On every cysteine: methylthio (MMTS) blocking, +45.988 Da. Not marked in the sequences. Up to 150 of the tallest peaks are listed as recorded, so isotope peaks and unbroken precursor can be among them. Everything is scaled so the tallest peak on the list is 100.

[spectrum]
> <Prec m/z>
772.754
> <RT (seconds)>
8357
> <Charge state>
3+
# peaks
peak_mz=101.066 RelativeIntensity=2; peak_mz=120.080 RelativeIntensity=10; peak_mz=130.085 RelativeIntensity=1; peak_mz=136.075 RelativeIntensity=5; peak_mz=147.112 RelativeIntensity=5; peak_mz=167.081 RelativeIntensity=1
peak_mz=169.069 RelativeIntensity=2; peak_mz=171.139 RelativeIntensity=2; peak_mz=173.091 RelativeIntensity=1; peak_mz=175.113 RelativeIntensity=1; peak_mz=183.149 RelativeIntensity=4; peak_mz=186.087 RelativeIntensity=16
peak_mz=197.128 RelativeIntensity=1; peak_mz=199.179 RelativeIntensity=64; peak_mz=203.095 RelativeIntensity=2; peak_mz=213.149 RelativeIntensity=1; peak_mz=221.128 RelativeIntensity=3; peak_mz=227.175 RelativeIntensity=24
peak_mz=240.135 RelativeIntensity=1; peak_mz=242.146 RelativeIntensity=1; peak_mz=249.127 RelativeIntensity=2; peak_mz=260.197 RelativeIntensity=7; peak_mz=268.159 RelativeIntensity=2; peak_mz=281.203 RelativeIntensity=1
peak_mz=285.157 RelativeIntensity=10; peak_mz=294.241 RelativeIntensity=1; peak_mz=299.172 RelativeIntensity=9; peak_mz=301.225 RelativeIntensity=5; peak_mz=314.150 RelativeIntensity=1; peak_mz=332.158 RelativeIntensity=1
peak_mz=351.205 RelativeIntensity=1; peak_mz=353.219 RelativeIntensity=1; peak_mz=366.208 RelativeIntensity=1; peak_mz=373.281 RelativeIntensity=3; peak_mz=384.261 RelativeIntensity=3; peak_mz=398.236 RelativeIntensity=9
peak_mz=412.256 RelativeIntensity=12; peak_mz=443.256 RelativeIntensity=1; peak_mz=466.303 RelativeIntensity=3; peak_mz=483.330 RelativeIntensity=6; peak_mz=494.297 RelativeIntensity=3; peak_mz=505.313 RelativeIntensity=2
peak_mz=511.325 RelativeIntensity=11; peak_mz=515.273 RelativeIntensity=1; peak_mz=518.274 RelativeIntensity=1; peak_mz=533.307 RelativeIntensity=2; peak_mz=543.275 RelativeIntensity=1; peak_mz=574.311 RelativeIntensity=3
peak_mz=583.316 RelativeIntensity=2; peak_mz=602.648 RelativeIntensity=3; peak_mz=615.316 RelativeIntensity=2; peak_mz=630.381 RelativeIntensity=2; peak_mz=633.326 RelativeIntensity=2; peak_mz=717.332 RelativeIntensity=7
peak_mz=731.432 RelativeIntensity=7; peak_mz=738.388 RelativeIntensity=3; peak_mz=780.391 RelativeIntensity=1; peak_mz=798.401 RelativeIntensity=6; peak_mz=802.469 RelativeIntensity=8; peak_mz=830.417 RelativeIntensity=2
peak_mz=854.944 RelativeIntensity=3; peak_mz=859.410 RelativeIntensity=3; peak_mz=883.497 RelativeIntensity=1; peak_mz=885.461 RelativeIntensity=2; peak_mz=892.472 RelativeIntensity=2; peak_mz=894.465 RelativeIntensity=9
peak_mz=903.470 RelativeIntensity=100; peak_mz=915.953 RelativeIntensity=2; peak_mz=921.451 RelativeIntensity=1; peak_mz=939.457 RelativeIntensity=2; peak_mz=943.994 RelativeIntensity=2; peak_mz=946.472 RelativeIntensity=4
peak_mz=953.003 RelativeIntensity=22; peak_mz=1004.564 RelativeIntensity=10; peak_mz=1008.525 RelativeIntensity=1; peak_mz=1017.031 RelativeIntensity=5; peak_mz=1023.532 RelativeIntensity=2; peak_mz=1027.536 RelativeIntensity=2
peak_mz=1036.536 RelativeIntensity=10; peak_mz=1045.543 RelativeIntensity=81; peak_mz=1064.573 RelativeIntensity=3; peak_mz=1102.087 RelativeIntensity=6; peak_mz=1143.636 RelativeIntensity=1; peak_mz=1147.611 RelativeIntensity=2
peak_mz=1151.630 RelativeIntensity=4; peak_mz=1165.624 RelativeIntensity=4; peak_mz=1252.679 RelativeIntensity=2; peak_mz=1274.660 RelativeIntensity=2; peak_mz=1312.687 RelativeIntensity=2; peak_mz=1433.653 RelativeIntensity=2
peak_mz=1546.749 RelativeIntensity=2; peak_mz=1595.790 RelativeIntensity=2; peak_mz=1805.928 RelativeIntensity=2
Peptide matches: none found
Precursor neutral mass: 2315.240 Da

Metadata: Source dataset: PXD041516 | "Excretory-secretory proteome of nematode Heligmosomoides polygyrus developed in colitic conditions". The sample was prepared from Heligmosomoides polygyrus bakeri. The sample: material: excretory-secretory products; time: L4 stage (6 days post infection). For digestion, trypsin was used. The instrument used was LTQ Orbitrap Elite.